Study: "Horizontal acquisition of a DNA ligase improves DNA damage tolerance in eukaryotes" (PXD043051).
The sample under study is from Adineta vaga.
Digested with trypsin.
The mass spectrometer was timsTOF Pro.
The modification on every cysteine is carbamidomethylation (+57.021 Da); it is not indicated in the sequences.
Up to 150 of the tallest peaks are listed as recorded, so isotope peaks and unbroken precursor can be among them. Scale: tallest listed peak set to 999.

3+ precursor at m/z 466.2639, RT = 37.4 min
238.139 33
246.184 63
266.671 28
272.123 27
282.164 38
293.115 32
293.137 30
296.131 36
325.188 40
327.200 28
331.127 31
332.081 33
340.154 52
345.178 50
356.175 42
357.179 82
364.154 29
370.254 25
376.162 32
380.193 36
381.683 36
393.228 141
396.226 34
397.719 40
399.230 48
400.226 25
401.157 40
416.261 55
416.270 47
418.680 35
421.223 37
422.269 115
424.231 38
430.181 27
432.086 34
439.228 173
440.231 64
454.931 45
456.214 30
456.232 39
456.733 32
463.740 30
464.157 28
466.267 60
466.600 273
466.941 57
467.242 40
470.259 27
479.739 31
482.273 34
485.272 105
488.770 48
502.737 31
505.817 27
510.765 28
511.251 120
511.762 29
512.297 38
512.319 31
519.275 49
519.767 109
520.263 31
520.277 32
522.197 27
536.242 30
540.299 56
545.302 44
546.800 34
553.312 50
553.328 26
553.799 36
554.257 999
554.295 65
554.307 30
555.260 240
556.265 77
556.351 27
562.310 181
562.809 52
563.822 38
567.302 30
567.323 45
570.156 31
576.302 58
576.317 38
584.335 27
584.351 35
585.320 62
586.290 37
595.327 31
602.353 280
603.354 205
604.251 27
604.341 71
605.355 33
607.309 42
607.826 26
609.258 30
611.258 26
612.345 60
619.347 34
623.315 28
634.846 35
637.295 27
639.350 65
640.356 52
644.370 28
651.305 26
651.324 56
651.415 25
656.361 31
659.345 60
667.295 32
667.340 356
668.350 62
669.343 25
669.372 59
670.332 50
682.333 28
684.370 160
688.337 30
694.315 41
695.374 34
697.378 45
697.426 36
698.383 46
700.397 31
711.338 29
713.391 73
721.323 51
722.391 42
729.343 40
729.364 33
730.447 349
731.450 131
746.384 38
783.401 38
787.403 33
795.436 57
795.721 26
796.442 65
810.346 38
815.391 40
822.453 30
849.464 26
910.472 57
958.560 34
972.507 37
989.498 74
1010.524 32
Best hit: QLT[Dehydrated]NDLKDQLVK
Probability correct: 80%
Runners-up: something else (confidence 20%)
Observed mass: 1395.770 Da
Fragment ions: 246.184 y2 | 602.353 y5 | 730.447 y6 | 422.269 y7^2 | 958.560 y8 | 325.188 b3 | 439.228 b4 | 554.257 b5 | 667.340 b6 | 795.436 b7 | 910.472 b8 | 519.767 b9^2 | 576.302 b10^2 | 584.335 y5-18 | 585.320 y5-17 | 421.223 b4-18 | 536.242 b5-18 | 510.765 b9-18^2 | 511.251 b9-17^2 | 567.302 b10-18^2 | 639.350 a6 | 466.267 parent^3 | 357.179 internal DQL | 485.272 internal LKDQ | 440.231 b4 13C | 555.260 b5 13C | 556.265 b5 13C2 | 603.354 y5 13C | 640.356 a6 13C | 731.450 y6 13C